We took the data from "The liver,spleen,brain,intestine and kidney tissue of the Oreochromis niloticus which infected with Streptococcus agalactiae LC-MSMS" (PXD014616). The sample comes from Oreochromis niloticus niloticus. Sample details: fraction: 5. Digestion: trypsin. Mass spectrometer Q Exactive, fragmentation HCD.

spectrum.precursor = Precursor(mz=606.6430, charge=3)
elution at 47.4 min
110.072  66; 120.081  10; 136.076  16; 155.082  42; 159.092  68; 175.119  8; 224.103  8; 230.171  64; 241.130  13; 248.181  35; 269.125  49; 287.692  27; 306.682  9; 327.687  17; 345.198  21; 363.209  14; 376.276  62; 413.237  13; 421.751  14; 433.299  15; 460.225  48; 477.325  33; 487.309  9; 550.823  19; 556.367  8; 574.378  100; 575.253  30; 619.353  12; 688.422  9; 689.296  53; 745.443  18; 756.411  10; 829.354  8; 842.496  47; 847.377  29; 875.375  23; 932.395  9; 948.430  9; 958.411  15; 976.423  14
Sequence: (tmt)-DN(deam)DNWTPGNPTK(tmt) (prob. 0.99)
Mods: a TMT 6/10/11-plex tag on the N-terminus, deamidation on N2 and a TMT 6/10/11-plex tag on K12
Molecular formula: C73[13C]8H122N18[15N]2O27
Error: +4.1 ppm
Share of listed intensity explained: 74%
Bonds covered: 11 of 11
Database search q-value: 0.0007
Protein's organism: Oreochromis niloticus
Peak labels: 155.082 internal PG, 159.092 imm(W), 230.171 cleaved tag, 269.125 internal PGN, 287.692 y3++, 345.198 b1, 376.276 y1, 413.237 y6-NH3++, 421.751 y6++, 460.225 b2, 477.325 y2, 556.367 y3-H2O, 574.378 y3, 575.253 b3, 688.422 y4, 689.296 b4, 745.443 y5, 842.496 y6, 847.377 a5, 875.375 b5, 948.430 a6, 958.411 b6-H2O, 976.423 b6